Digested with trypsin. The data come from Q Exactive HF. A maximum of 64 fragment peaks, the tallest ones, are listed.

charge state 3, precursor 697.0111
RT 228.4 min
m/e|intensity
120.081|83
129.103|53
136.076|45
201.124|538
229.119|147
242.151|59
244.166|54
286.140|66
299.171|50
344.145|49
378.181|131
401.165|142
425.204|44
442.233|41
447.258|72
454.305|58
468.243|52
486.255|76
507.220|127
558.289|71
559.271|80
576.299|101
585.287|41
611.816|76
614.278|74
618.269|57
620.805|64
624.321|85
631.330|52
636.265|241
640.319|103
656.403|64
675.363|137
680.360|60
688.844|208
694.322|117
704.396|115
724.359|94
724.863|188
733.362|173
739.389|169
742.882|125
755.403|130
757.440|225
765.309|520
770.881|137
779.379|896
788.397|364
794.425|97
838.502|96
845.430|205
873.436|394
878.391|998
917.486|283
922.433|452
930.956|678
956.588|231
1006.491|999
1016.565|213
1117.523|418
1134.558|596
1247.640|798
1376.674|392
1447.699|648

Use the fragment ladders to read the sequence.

In neutral form, the 3+ precursor at m/z 697.0111 has a mass of 2088.011 Da.

For the y series, read from the C-terminus and start from water plus a proton (19.018):
y ion 378.181: +359.163 = residues left unassigned
y ion 507.220: +129.039 = E
y ion 636.265: +129.045 = E
y ion 765.309: +129.044 = E
y ion 878.391: +113.082 = L/I
y ion 1006.491: +128.100 = K
y ion 1134.558: +128.067 = Q
y ion 1247.640: +113.082 = L/I
y ion 1376.674: +129.034 = E
y ion 1447.699: +71.025 = A
Gap between the last y ion and the whole peptide (MH+): 641.32 = residues left unassigned

In the b series, reading runs from the N-terminus and begins at a proton (1.007):
b2 229.119: +228.112 = tentatively D + L/I, or E + V, or M + P, order unknown
b3 344.145: +115.026 = D
b4 401.165: +57.020 = G

b 401.165 plus y 1447.699 differs from the neutral mass plus two protons by 241.16 = tentatively K + L/I, or L/I + Q, order unknown

Combined: [228.112]DG[241.16]AELQKLEEE[359.163]. These steps give only the mass of each gap. Each L may be isoleucine.

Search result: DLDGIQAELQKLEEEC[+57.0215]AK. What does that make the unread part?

228.112: DL, 228.111 by calculation
241.16: IQ, 241.143 by calculation
359.163: C[+57.0215]AK, 359.163 by calculation
The whole peptide comes to 2088.005 Da, against 2088.011 measured.

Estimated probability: 0.99
What each peak is: y(1)-H2O 129.103; a(2) 201.124; b(2) 229.119; internal IQ 242.151; internal LDG 286.140; internal GIQ 299.171; b(3) 344.145; y(3) 378.181; b(4) 401.165; internal IQAE 442.233; y(4) 507.220; y(9)-NH3²⁺ 559.271; y(10)²⁺ 624.321; y(5) 636.265; y(11)²⁺ 688.844; y(12)²⁺ 724.359; y(6) 765.309; y(13)-H2O²⁺ 779.379; y(13)²⁺ 788.397; y(15)²⁺ 873.436; y(7) 878.391; y(16)-NH3²⁺ 922.433; y(16)²⁺ 930.956; y(8) 1006.491; y(9)-NH3 1117.523; y(9) 1134.558; y(10) 1247.640; y(11) 1376.674; y(12) 1447.699